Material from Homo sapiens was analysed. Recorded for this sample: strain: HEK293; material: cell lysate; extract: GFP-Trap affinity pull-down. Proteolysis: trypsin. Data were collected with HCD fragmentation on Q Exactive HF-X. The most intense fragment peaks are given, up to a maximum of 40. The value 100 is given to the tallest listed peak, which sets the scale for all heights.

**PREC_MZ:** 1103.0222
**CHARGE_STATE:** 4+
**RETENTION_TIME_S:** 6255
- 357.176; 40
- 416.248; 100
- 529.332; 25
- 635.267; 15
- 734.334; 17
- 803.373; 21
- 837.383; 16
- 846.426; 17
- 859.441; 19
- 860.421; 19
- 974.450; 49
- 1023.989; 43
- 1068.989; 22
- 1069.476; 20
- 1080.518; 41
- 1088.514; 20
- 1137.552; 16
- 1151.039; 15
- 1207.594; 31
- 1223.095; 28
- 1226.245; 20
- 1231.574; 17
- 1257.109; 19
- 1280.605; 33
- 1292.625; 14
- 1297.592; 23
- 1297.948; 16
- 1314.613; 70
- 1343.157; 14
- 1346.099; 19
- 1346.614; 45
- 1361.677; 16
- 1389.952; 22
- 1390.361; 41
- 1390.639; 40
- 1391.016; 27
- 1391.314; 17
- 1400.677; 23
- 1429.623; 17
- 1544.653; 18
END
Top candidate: IQDYDVSLDKALDELMDGDIIVFQKDDPENDNSELPTAK
How sure: very likely, 90%
Modified residues: none
Elemental formula: C190H298N46O72S
Error: -4.4 ppm
Backbone bonds with an ion: 18 of 38
Residues the ladder does not order: I1-D3, Y4-D5, S7-L12, D13-E14, L15-M16, G18-D19, F23-K25, P28-E29, N30-D31, N32-E34, P36-K39
Peak identities: 357.176: b3 | 416.248: y4 | 529.332: y5 | 635.267: b5 | 734.334: b6 | 803.373: b14(2+) | 859.441: y8 | 974.450: y17(2+) | 1023.989: y18(2+) | 1068.989: b19(2+) | 1080.518: y19(2+) | 1088.514: y10 | 1223.095: y22(2+) | 1231.574: b11-17 | 1280.605: y23(2+) | 1297.592: y12-17 | 1314.613: y12 | 1361.677: b12 | 1429.623: y13 | 1544.653: y14